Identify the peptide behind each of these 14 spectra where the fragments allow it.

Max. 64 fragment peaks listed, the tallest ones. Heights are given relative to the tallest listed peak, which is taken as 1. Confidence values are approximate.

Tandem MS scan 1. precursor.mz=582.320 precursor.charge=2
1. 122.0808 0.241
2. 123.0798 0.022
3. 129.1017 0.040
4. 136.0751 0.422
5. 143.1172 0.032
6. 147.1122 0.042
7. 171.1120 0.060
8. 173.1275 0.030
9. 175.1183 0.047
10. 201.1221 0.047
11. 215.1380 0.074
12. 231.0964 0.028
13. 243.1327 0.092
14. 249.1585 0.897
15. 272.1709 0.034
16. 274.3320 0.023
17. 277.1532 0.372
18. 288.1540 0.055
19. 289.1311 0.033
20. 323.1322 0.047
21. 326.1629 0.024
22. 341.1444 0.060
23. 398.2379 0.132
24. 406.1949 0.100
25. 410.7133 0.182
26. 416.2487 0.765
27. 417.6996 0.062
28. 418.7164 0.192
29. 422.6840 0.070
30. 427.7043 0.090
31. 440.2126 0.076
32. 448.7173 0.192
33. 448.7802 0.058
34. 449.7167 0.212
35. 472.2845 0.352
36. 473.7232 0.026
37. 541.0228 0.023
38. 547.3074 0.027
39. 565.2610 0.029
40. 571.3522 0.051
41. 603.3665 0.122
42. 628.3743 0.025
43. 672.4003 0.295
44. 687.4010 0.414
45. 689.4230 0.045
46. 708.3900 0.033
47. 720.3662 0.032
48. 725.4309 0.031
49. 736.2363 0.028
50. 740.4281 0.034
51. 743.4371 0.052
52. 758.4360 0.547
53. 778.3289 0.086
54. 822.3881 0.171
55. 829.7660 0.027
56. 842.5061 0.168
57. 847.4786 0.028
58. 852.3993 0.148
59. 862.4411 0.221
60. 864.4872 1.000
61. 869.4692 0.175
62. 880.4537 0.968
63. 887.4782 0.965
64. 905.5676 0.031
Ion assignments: 147.1122 -> y1 +K; 416.2487 -> y4 +PTA; 687.4010 -> y7 +GTL; 758.4360 -> y8 +A; 887.4782 -> y9 +E; 277.1532 -> b2 +YL; 406.1949 -> b3 +E; 129.1017 -> y1-H2O; 201.1221 -> y2-NH3; 398.2379 -> y4-H2O; 740.4281 -> y8-H2O; 869.4692 -> y9-H2O; 249.1585 -> a2; 215.1380 -> int TL; 243.1327 -> int LE; 136.0751 -> imm Y
Matches: {"YLEAGTLPTAK": 0.99}
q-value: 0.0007

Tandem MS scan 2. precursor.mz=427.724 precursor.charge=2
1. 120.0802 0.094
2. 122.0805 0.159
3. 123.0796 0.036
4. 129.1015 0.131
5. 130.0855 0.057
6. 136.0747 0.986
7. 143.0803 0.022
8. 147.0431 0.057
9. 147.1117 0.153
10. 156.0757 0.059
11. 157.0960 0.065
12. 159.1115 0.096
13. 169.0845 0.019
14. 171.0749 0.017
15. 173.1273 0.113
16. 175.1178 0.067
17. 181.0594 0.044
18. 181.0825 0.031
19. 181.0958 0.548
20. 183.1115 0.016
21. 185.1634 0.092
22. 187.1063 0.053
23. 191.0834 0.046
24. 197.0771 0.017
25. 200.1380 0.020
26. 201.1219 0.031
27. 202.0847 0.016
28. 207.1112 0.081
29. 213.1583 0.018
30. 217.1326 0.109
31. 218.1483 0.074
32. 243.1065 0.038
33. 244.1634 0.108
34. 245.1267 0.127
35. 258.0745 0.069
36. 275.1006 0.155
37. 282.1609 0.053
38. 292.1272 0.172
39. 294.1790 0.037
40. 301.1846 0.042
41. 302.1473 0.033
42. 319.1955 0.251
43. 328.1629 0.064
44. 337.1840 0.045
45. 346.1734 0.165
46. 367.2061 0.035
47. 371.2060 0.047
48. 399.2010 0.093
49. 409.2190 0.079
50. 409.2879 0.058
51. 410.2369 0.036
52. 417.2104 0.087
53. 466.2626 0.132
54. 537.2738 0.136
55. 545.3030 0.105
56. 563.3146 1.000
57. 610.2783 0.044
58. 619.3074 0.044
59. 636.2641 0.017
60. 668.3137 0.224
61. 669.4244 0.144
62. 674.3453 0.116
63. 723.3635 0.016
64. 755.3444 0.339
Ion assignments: 147.1117 -> y1 +K; 218.1483 -> y2 +A; 319.1955 -> y3 +T; 466.2626 -> y4 +F; 563.3146 -> y5 +P; 282.1609 -> y5^2; 292.1272 -> b2 +YQ; 129.1015 -> y1-H2O; 130.0855 -> y1-NH3; 200.1380 -> y2-H2O; 201.1219 -> y2-NH3; 301.1846 -> y3-H2O; 545.3030 -> y5-H2O; 674.3453 -> y6-NH3; 337.1840 -> y6-H2O^2; 275.1006 -> b2-NH3; 217.1326 -> int PF-CO; 245.1267 -> int PF; 328.1629 -> int PFT-H2O; 346.1734 -> int PFT; 417.2104 -> int PFTA; 120.0802 -> imm F; 136.0747 -> imm Y
Matches: {"YQPFTAK": 0.99}
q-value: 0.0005
Source protein: Probable xyloglucan endotransglucosylase/hydrolase protein 32 (XTH32, Q9SJL9)

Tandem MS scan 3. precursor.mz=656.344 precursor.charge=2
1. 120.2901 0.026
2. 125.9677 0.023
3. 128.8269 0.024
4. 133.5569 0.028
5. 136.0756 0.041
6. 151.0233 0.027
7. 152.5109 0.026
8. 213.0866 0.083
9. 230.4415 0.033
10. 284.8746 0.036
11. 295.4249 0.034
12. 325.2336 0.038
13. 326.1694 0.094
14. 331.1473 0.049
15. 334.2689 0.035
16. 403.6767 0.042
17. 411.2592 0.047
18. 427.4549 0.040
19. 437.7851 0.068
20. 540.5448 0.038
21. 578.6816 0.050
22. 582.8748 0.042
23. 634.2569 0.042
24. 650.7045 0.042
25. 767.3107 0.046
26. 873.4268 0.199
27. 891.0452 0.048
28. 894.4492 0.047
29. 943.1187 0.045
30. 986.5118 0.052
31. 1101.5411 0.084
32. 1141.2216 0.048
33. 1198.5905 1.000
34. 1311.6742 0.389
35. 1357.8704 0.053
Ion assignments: 873.4268 -> y8; 986.5118 -> y9 +L; 1101.5411 -> y10 +D; 1198.5905 -> y11 +P; 326.1694 -> b3 +IPD; 1311.6742 -> p; 213.0866 -> int PD
Matches: {"IPDLGDENTPLK": 0.45, "LPDLGDENTPLK": 0.45}
The I/L forms fit the peaks equally well.

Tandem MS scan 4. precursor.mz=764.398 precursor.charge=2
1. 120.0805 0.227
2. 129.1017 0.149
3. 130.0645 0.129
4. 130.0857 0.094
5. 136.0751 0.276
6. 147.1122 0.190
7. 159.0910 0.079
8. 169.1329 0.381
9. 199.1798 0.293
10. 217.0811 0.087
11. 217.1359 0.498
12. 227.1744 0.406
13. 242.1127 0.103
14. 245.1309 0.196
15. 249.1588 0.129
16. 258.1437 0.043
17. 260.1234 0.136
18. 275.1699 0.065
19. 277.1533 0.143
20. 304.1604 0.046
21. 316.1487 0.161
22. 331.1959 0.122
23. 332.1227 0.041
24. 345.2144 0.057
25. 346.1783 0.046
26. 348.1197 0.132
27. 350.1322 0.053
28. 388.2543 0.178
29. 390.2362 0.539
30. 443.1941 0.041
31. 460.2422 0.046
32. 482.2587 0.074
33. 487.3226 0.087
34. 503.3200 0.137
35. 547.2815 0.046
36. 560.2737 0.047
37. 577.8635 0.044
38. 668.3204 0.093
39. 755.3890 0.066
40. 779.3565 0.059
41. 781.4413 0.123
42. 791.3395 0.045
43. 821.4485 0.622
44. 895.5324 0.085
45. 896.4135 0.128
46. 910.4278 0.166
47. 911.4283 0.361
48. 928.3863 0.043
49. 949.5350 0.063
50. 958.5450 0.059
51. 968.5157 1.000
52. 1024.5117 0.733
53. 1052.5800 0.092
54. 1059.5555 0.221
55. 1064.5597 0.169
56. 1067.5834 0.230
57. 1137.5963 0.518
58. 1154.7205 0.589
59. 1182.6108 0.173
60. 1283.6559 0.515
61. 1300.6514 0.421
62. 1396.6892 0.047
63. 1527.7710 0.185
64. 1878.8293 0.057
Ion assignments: 147.1122 -> y1 +K; 275.1699 -> y2 +Q; 388.2543 -> y3 +I; 487.3226 -> y4 +V; 821.4485 -> y7 +GNY; 968.5157 -> y8 +F; 1067.5834 -> y9 +V; 1182.6108 -> y10 +D; 1283.6559 -> y11 +T; 245.1309 -> b2 +LM; 346.1783 -> b3 +T; 560.2737 -> b5 +DV; 129.1017 -> y1-H2O; 130.0857 -> y1-NH3; 258.1437 -> y2-NH3; 1396.6892 -> y12-H2O; 443.1941 -> b4-H2O; 217.1359 -> a2; 755.3890 -> p-H2O^2; 316.1487 -> int TDV; 348.1197 -> int MTD; 120.0805 -> imm F; 136.0751 -> imm Y
Matches: {"LMTDVFGNYVIQK": 0.99}
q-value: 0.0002

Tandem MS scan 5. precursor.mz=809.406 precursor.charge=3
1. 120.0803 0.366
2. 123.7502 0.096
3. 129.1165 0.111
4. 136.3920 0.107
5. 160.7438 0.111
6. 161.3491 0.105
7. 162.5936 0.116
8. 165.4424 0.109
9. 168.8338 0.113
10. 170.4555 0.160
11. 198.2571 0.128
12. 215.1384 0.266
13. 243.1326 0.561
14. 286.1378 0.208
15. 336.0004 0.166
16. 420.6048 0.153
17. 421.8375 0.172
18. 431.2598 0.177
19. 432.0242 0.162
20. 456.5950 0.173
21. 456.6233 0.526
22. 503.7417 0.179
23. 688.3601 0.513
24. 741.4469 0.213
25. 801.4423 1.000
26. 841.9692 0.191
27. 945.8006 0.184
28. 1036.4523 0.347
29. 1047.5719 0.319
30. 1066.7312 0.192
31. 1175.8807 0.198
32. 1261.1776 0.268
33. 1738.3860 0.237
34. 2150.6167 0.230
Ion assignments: 431.2598 -> y4; 688.3601 -> y6 +EQ; 801.4423 -> y7 +L; 1047.5719 -> y9 +FV; 243.1326 -> b2 +EI; 1036.4523 -> b9; 215.1384 -> a2; 120.0803 -> imm F
Matches: {"EIIYDGEDTIETFVLEQNLGK": 0.90}
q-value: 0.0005

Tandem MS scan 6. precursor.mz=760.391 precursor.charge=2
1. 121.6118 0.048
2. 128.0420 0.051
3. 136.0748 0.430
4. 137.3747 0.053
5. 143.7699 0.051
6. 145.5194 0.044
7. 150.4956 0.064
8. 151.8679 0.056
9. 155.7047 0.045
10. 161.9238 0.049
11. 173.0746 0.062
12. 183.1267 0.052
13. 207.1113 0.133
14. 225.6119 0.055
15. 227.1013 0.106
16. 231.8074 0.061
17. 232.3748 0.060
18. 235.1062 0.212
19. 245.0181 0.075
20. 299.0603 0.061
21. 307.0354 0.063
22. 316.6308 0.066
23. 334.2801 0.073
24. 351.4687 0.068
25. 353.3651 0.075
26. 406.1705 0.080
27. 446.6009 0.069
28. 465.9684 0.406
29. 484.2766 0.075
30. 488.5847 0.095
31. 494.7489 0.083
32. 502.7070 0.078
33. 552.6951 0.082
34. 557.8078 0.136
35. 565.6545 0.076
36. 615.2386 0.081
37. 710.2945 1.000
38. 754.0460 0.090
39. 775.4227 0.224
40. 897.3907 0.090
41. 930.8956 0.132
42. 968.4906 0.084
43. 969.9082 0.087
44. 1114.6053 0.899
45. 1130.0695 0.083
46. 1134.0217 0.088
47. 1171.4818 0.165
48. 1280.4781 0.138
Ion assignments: 775.4227 -> y8; 1114.6053 -> y11 +PEI; 557.8078 -> y11^2; 235.1062 -> b2 +YA; 406.1705 -> b4 +GN; 615.2386 -> b6-NH3; 207.1113 -> a2; 136.0748 -> imm Y
Matches: {"YAGNPEISGNSGILK": 0.60}

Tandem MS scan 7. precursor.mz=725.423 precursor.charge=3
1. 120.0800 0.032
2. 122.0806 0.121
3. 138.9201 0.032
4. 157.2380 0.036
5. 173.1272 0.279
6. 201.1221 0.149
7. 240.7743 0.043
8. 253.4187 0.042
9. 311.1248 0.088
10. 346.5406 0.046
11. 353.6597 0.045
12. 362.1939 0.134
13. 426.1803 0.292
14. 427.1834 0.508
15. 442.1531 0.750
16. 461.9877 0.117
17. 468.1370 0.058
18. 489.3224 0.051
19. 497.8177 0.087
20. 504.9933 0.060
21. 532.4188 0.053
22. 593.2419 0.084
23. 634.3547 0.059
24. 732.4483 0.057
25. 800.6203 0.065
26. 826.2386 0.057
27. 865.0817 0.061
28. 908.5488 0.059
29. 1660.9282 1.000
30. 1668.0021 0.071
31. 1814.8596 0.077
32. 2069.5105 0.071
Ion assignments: 1660.9282 -> y16; 201.1221 -> b2 +TV; 173.1272 -> a2
Matches: {"TVLSLPPIINGAHSAITLQTK": 0.60}

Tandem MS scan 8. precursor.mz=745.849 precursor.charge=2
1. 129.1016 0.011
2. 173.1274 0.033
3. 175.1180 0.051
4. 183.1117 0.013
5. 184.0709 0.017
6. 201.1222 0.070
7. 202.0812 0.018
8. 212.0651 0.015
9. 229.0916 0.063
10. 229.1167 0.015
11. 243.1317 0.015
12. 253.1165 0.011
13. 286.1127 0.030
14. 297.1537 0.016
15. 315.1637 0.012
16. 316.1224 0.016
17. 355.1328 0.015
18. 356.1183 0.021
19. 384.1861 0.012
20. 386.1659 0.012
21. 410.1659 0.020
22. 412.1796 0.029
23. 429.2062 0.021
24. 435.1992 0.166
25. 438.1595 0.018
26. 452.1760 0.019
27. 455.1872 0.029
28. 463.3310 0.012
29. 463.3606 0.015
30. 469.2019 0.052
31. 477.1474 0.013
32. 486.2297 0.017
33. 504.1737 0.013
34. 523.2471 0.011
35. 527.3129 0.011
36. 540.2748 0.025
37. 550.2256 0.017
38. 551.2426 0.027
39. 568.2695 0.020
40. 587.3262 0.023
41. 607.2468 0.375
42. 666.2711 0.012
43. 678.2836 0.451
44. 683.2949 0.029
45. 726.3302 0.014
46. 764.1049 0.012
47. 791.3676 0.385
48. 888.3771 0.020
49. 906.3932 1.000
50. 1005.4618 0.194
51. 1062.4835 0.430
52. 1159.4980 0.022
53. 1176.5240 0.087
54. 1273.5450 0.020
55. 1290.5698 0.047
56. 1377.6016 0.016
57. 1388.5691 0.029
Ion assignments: 175.1180 -> y1 +R; 435.1992 -> y3 +ME; 550.2256 -> y4 +D; 607.2468 -> y5 +G; 678.2836 -> y6 +A; 791.3676 -> y7 +L; 906.3932 -> y8 +D; 1005.4618 -> y9 +V; 1062.4835 -> y10 +G; 1176.5240 -> y11 +N; 1290.5698 -> y12 +N; 1377.6016 -> y13 +S; 201.1222 -> b2 +LS; 315.1637 -> b3 +N; 429.2062 -> b4 +N; 486.2297 -> b5 +G; 888.3771 -> y8-H2O; 1159.4980 -> y11-NH3; 1273.5450 -> y12-NH3; 183.1117 -> b2-H2O; 297.1537 -> b3-H2O; 412.1796 -> b4-NH3; 469.2019 -> b5-NH3; 568.2695 -> b6-NH3; 683.2949 -> b7-NH3; 173.1274 -> a2; 184.0709 -> int SN-H2O; 202.0812 -> int SN; 229.0916 -> int NN; 229.1167 -> int DL; 286.1127 -> int NNG; 316.1224 -> int SNN; 386.1659 -> int NGVD
Matches: {"LSNNGVDLAGDMER": 0.99}
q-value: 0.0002

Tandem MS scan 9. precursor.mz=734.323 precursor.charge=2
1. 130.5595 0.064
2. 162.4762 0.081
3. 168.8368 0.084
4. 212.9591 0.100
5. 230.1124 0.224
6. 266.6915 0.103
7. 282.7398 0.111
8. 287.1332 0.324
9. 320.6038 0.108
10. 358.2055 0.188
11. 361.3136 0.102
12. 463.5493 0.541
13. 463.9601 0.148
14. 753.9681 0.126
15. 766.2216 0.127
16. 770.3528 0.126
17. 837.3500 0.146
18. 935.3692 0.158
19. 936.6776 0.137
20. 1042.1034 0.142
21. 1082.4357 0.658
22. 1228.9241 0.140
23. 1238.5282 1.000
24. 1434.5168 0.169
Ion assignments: 837.3500 -> y7; 1082.4357 -> y9 +MN; 1238.5282 -> y11 +GV; 230.1124 -> b2 +TQ; 287.1332 -> b3 +G
Matches: {"TQGVMNTSDEETR": 0.90}
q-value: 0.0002

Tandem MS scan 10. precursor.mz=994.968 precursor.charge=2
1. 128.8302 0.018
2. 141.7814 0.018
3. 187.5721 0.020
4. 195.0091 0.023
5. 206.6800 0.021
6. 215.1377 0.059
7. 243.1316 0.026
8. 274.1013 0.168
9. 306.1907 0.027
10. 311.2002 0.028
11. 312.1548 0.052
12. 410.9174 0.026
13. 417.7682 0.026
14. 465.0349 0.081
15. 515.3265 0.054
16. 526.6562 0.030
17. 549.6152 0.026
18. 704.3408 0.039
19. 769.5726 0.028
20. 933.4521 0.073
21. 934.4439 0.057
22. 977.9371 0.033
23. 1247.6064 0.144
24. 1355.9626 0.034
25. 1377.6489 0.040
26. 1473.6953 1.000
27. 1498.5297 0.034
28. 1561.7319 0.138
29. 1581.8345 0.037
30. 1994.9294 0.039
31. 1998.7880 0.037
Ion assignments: 704.3408 -> y6; 933.4521 -> y8 +TQ; 1247.6064 -> y11 +SNI; 1473.6953 -> y13 +PE; 243.1316 -> b2 +EI; 312.1548 -> b3-H2O; 215.1377 -> a2; 274.1013 -> int SAD
Matches: {"EISADPESNITQGEEEIK": 0.90}
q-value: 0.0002

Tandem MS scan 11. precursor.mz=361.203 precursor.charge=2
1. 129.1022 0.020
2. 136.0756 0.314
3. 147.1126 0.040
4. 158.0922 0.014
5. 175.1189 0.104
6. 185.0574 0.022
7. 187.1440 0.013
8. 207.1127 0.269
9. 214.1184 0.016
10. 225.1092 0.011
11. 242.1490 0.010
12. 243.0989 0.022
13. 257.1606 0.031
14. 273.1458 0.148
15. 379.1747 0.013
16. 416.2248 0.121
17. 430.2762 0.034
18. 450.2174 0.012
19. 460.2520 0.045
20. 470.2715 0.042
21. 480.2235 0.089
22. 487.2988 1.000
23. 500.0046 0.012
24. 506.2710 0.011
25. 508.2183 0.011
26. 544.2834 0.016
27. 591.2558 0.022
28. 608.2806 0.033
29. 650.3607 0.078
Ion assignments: 175.1189 -> y1 +R; 430.2762 -> y4 +GVV; 487.2988 -> y5 +G; 650.3607 -> y6 +Y; 158.0922 -> y1-NH3; 257.1606 -> y2-NH3; 470.2715 -> y5-NH3; 207.1127 -> a2; 214.1184 -> int GGV; 136.0756 -> imm Y
Matches: {"AYGGVVR": 0.99}
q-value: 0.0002

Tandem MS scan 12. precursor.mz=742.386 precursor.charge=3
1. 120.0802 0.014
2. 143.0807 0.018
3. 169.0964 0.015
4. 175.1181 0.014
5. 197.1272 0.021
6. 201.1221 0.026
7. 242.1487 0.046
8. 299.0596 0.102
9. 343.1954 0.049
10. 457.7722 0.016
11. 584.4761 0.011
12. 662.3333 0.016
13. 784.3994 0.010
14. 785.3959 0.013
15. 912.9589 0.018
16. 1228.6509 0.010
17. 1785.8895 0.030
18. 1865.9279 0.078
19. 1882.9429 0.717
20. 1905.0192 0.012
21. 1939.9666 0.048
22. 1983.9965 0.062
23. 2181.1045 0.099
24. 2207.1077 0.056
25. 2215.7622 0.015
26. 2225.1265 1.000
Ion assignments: 175.1181 -> y1 +R; 1882.9429 -> y16; 1983.9965 -> y17 +T; 143.0807 -> b2 +AA; 242.1487 -> b3 +V; 343.1954 -> b4 +T; 1865.9279 -> y16-NH3; 2225.1265 -> p; 201.1221 -> int VT; 120.0802 -> imm F
Matches: {"AAVTANENSAFQNPKEIHKR": 0.90}
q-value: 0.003

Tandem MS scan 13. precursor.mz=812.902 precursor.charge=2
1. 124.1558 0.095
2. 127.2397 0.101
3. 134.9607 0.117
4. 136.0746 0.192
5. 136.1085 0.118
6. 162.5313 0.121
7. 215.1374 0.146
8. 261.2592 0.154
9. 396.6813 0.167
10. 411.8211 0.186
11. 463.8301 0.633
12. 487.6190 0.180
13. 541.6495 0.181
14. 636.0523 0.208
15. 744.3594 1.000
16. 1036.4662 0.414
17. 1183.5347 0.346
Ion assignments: 744.3594 -> y7; 1036.4662 -> y9 +YE; 1183.5347 -> y10 +F; 215.1374 -> b2 +LT; 136.0746 -> imm Y
Matches: {"LTVQFYEPSAAQDR": 0.90}
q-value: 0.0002

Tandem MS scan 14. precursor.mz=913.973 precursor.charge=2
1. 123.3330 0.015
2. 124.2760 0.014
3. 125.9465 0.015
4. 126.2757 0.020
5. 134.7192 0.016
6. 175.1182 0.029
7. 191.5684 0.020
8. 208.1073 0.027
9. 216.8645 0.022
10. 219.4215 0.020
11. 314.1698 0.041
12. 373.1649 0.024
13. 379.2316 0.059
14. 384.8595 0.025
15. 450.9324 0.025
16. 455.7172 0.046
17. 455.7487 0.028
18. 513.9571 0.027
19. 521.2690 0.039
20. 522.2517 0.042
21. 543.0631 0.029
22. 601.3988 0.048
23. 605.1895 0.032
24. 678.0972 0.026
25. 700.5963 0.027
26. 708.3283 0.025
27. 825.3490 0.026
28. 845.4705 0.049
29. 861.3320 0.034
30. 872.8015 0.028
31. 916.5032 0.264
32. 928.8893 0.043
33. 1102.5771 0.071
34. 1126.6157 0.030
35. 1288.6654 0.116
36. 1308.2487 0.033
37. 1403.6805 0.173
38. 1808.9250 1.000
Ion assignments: 175.1182 -> y1 +R; 601.3988 -> y5; 845.4705 -> y7 +ED; 916.5032 -> y8 +A; 1102.5771 -> y9 +W; 1288.6654 -> y10 +W; 1403.6805 -> y11 +D; 208.1073 -> b2-H2O; 521.2690 -> b5-H2O; 522.2517 -> b5-NH3; 708.3283 -> b6-NH3; 314.1698 -> int VVD
Matches: {"QPVVDWWAEDLTVLR": 0.99}
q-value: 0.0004

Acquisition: Sample: Arabidopsis thaliana. The peptides come from proteins digested with trypsin. Measured on Q Exactive. These are deconvoluted peaks, so an ion of higher charge, the precursor included, can appear at its 1+ m/z.